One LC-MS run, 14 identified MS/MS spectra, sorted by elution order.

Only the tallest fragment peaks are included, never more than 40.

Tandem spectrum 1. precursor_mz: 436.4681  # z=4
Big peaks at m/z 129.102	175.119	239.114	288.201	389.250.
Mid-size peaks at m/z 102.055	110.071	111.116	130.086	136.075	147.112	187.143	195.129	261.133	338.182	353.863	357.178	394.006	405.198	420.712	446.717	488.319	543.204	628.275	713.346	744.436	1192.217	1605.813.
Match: THVTHHPGSEGDVTLR
Certainty: good
Elemental formula: C73H115N25O25
Error: -3.6 ppm
Residues the ladder does not order: T1-H2, T4-H6, P7-D12
Peak labels:
y1 175.119
y2 288.201
y3 389.250
y3(2+) 195.129
y4 488.319
b2 239.114
b3 338.182
b6 713.346
b6(2+) 357.178
b12(2+) 628.275
int(PGSEGD) 543.204
immonium E 102.055
immonium H 110.071

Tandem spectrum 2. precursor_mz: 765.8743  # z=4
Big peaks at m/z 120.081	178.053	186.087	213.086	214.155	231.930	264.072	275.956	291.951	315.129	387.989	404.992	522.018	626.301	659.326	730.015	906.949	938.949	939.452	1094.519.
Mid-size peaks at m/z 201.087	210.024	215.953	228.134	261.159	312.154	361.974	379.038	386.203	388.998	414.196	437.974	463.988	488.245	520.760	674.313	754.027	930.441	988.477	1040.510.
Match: GGAEVQIFAPDVPQM[Oxidation]HVIDHTKGEPSER
Certainty: good
Elemental formula: C132H206N38O44S
Error: -2.9 ppm
Residues the ladder does not order: G1-A3, Q6-A9, P10-D11, P13-D19, H20-K22, G23-E24, P25-R28
Peak labels:
y4 488.245
y6 674.313
y9 1040.510
y9(2+) 520.760
y16(2+) 938.949
y16(3+) 626.301
y17(2+) 988.477
y17(3+) 659.326
y19(2+) 1094.519
y19(3+) 730.015
b3 186.087
b4 315.129
b5 414.196
y16-CH4SO(2+) 906.949
y16-NH3(2+) 930.441
a5 386.203
int(PDV) 312.154
immonium F 120.081
y16(2+) M+1 939.452

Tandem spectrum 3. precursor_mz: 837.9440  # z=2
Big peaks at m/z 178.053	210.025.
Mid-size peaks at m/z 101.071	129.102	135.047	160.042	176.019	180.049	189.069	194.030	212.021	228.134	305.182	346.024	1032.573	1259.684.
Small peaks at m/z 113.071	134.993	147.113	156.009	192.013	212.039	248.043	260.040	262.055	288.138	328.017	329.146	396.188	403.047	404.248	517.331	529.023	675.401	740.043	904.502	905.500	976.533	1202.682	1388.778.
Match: GMVQGGLGATQSALVGTK
Certainty: firm
Elemental formula: C70H123N21O24S
Error: -2.2 ppm
Residues the ladder does not order: G1-M2, G6-L7, G8-A9, T10-Q11, S12-A13, G16-T17
Peak labels:
y1 147.113
y3 305.182
y4 404.248
y5 517.331
y7 675.401
y9 904.502
y11 1032.573
y13 1202.682
y14 1259.684
b2 189.069
b3 288.138
y1-H2O 129.102
immonium Q 101.071
y9 M+1 905.500

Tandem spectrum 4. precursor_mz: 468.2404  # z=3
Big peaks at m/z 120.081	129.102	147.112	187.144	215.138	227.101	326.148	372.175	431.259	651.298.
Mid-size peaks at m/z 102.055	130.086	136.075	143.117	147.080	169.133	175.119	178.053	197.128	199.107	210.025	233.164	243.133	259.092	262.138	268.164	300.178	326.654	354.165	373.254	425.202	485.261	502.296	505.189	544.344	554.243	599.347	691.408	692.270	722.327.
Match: EEIIPVAPEYDK
Certainty: firm
Elemental formula: C64H99N13O22
Error: -2.4 ppm
Residues the ladder does not order: P5-V6
Peak labels:
y1 147.112
y2 262.138
y3 425.202
y4 554.243
y5 651.298
y5(2+) 326.148
y6 722.327
b2 259.092
b3 372.175
b4 485.261
y1-H2O 129.102
y1-NH3 130.086
b3-H2O 354.165
a1 102.055
int(PVA) 268.164
int(PEYD) 505.189
immonium Y 136.075

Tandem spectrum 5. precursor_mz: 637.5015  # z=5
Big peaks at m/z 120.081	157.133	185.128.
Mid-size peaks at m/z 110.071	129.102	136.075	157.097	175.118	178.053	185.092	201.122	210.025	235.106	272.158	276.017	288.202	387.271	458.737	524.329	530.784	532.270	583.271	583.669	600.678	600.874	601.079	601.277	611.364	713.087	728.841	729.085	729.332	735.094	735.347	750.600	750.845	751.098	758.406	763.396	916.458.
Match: AISPDKDNFHFEVKDDFDFGTM[Oxidation]SHVIR
Certainty: good
Elemental formula: C142H207N37O45S
Error: -1.8 ppm
Residues the ladder does not order: A1-I2, P4-D18, G20-M22
Peak labels:
y1 175.118
y2 288.202
y3 387.271
y4 524.329
y5 611.364
y8 916.458
y8(2+) 458.737
y9(2+) 532.270
y24(5+) 583.271
y25(5+) 600.678
b2 185.128
b3 272.158
a2 157.133
int(SP-CO) 157.097
int(SP) 185.092
int(IS) 201.122
immonium H 110.071
immonium F 120.081
y25(5+) M+1 600.874
y25(5+) M+2 601.079
y25(5+) M+3 601.277

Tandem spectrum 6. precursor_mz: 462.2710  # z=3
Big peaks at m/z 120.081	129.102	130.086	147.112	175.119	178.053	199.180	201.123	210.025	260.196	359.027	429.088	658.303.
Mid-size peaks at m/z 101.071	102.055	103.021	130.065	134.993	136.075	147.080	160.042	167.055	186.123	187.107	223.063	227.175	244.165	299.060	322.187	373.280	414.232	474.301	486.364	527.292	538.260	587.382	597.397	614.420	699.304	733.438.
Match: KC[Carbamidomethyl]KEPQQIILK
Certainty: firm
Elemental formula: C61H109N17O17S
Error: +0.3 ppm
Residues the ladder does not order: K1-Q6
Peak labels:
y1 147.112
y2 260.196
y3 373.280
y4 486.364
y5 614.420
y1-H2O 129.102
y1-NH3 130.086
y5-NH3 597.397
immonium Q 101.071
immonium E 102.055

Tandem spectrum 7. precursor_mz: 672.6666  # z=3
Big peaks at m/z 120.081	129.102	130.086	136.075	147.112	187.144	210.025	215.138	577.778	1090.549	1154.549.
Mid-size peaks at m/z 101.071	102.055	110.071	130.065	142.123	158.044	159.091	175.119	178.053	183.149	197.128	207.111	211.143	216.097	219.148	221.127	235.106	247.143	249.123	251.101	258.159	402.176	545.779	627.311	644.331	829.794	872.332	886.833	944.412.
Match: ITFSQWVPLM[Oxidation]DESYRK
Certainty: good
Elemental formula: C92H138N22O27S
Error: -2.1 ppm
Residues the ladder does not order: I1-T2, F3-W6, P8-L9, M10-R15
Peak labels:
y1 147.112
y7 944.412
y9 1154.549
y9(2+) 577.778
y10(2+) 627.311
b2 215.138
y1-H2O 129.102
y1-NH3 130.086
y9-CH4SO 1090.549
y9-CH4SO(2+) 545.779
b2-H2O 197.128
a2 187.144
int(PL-CO) 183.149
int(FS-CO) 207.111
int(PL) 211.143
int(SQ) 216.097
int(TF-CO) 221.127
int(FS) 235.106
int(TF) 249.123
int(SY) 251.101
int(SQW) 402.176
immonium Q 101.071
immonium E 102.055
immonium F 120.081
immonium Y 136.075
immonium W 159.091

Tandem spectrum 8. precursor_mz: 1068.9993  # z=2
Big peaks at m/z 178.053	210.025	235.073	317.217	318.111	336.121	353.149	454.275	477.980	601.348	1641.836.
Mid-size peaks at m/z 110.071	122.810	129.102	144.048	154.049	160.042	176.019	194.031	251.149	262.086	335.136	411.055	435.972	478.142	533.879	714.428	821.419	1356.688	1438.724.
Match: SM[Oxidation]TC[Carbamidomethyl]PSTGLEEDVLFHIGK
Certainty: good
Elemental formula: C91H145N23O32S2
Error: -1.3 ppm
Residues the ladder does not order: S1-M2, P5-V13, I17-K19
Peak labels:
y3 317.217
y4 454.275
y5 601.348
y6 714.428
y15 1641.836
y15(2+) 821.419
b2 235.073
b3 336.121
y1-H2O 129.102
b3-H2O 318.111
b4-H2O 478.142
int(HI) 251.149
int(TC[Carbamidomethyl]) 262.086
immonium H 110.071

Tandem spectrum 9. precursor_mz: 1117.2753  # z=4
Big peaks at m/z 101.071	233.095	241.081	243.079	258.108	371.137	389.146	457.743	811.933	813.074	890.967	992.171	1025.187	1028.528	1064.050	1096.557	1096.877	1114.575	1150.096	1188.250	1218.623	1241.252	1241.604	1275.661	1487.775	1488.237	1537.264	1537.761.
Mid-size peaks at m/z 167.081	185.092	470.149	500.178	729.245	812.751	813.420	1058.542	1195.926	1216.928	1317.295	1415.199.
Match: EMQENDASM[Oxidation]QNVVFDYLHATAFQGTPLAQAVEGPSENVRR
Certainty: good
Elemental formula: C190H293N55O66S2
Error: +0.4 ppm
Residues the ladder does not order: E1-Q3, E4-A7, S8-V12, F14-L17, F22-Q23, G24-T25, P26-E32, G33-R40
Peak labels:
y8(2+) 457.743
y15(2+) 811.933
y17(2+) 890.967
y19(2+) 1028.528
y20(2+) 1064.050
y21(2+) 1114.575
y22(2+) 1150.096
y23(2+) 1218.623
y23(3+) 812.751
y27(3+) 992.171
y28(2+) 1537.264
y28(3+) 1025.187
y33(3+) 1216.928
b3 389.146
b2-H2O 243.079
b3-H2O 371.137
b4-H2O 500.178
b6-H2O 729.245
a2 233.095
int(PS-H2O) 167.081
int(PS) 185.092
int(QE) 258.108
immonium Q 101.071
y28(2+) M+1 1537.761

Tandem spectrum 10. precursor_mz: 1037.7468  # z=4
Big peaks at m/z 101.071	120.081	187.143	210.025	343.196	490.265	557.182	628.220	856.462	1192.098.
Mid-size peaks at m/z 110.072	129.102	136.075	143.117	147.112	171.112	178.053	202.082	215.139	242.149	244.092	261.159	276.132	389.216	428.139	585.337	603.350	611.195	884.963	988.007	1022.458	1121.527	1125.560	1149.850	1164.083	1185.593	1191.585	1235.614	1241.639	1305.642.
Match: TLQFIVAEDGSC[Carbamidomethyl]GMVYEHAAAEGPPIVALVDHVMEYTK
Certainty: good
Elemental formula: C184H283N45O58S3
Error: -3.9 ppm
Residues the ladder does not order: T1-L2, V6-E22, P24-V27, A28-L29, D31-T37
Peak labels:
y1 147.112
y8 1022.458
y9 1121.527
y11 1305.642
y15(2+) 856.462
y16(2+) 884.963
b2 215.139
b3 343.196
b4 490.265
b5 603.350
y1-H2O 129.102
b5-H2O 585.337
a2 187.143
int(LQF) 389.216
immonium Q 101.071
immonium H 110.072
immonium F 120.081
immonium Y 136.075

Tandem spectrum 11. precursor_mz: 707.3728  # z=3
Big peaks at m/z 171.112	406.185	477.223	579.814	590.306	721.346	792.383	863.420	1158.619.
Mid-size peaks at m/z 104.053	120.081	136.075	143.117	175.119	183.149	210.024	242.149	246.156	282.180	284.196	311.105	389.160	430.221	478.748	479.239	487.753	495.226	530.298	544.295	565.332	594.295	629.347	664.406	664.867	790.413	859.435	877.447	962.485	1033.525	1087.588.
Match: VAIYM[Oxidation]PVSPLAVAAMLAC[Carbamidomethyl]AR
Certainty: firm
Elemental formula: C94H158N24O25S3
Error: -1.2 ppm
Residues the ladder does not order: V1-A2, Y4-M5, P6-V7, P9-L10
Peak labels:
y1 175.119
y2 246.156
y3 406.185
y4 477.223
y5 590.306
y6 721.346
y7 792.383
y8 863.420
y9 962.485
y10 1033.525
b2 171.112
b3 284.196
b5 594.295
b7 790.413
b8 877.447
b10 1087.588
b11 1158.619
y3-NH3 389.160
b5-CH4SO 530.298
b8-H2O 859.435
a2 143.117
int(AVA) 242.149
int(PLA) 282.180
int(YM[Oxidation]) 311.105
int(AIYM[Oxidation]) 495.226
int(PVSPLA) 565.332
immonium M 104.053
immonium Y 136.075

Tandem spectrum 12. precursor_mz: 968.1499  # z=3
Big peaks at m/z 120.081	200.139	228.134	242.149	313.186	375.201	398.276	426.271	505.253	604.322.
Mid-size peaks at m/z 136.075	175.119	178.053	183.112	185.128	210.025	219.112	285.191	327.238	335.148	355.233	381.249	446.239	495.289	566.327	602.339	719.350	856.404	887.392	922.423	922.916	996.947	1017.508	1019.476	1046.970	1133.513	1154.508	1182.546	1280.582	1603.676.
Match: AGLLALSALTFAGLC[Carbamidomethyl]YFNYHDVGIC[Carbamidomethyl]R
Certainty: firm
Elemental formula: C132H200N34O36S2
Error: -0.9 ppm
Residues the ladder does not order: A1-L3, S7-L9, T10-F11, G13-L14, C15-Y16, G23-I24
Peak labels:
y1 175.119
y2 335.148
y4 505.253
y5 604.322
y6 719.350
y7 856.404
y8 1019.476
y9 1133.513
y10 1280.582
y12 1603.676
y14(2+) 887.392
y15(2+) 922.916
y17(2+) 1046.970
y20(2+) 1182.546
b3 242.149
b4 355.233
b5 426.271
a4 327.238
a5 398.276
int(LA) 185.128
int(FA) 219.112
immonium F 120.081
immonium Y 136.075

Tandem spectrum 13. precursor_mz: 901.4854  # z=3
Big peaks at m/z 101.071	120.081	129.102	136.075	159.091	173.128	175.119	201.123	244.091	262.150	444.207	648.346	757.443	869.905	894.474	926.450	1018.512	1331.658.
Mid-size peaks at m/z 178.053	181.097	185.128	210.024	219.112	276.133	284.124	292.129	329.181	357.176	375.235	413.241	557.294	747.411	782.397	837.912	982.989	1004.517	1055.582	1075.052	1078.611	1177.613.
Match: FAGFGIGLASLFTENVLAHPC[Carbamidomethyl]IVLR
Certainty: good
Elemental formula: C126H196N32O32S
Error: -2.6 ppm
Residues the ladder does not order: F1-A2, F4-I6, G7-V16, L17-H19, P20-L24
Peak labels:
y1 175.119
y6 757.443
y9 1078.611
y19(2+) 1055.582
b2 219.112
b3 276.133
immonium F 120.081

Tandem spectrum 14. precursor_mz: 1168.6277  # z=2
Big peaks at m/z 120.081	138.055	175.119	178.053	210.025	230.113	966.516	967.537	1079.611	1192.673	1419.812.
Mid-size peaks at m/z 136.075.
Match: TQTGNNTTVNIIISTVDYLLR
Certainty: good
Elemental formula: C101H170N28O35
Error: +1.1 ppm
Residues the ladder does not order: T1-Q2, T3-V9, N10-I11, S14-L20
Peak labels:
y1 175.119
y8 966.516
y9 1079.611
y10 1192.673
y12 1419.812
b2 230.113
immonium Y 136.075

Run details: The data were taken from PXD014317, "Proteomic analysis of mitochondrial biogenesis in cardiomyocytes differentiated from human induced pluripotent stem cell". Species in the dataset: Homo sapiens and Mus musculus. Protease used: trypsin. The instrument used was Q Exactive.